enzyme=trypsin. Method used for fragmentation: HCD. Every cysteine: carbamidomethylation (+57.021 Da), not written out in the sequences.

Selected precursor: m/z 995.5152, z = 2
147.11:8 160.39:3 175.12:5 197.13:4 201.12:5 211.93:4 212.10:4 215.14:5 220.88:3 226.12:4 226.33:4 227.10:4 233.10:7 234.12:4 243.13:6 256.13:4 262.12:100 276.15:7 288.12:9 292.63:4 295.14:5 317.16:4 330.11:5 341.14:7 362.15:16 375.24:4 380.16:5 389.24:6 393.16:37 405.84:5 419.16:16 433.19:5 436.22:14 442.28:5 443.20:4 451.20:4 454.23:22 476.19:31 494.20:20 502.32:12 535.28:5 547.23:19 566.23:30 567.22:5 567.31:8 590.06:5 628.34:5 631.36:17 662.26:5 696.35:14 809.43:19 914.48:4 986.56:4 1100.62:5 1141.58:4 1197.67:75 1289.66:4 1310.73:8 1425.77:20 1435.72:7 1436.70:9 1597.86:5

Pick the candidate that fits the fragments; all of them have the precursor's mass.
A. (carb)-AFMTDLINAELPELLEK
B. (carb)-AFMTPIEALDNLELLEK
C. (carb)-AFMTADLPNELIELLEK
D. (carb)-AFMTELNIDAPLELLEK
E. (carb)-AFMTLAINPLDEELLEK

C - (carb)-AFMTADLPNELIELLEK. Ion matches (b and y): 9 for A, 9 for B, 14 for C, 9 for D and 9 for E.

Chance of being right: 0.99
Annotated peaks: 147.11 = y1+, 212.10 = int. PN, 215.14 = int. EL-CO, 233.10 = int. MT, 234.12 = a2+, 243.13 = int. EL, 262.12 = b2+, 276.15 = y2+, 288.12 = int. TAD, 341.14 = int. PNE, 362.15 = int. FMT-H2O, 380.16 = int. FMT, 389.24 = y3+, 393.16 = b3+, 419.16 = int. MTAD, 451.20 = int. FMTA, 454.23 = int. LPNE, 476.19 = b4-H2O+, 494.20 = b4+, 502.32 = y4+, 547.23 = b5-H2O+, 567.31 = int. PNELI, 631.36 = y5+, 662.26 = b6-H2O+, 696.35 = int. PNELIE, 986.56 = y8+, 1100.62 = y9+, 1197.67 = y10+, 1310.73 = y11+, 1425.77 = y12+, 1597.86 = y14+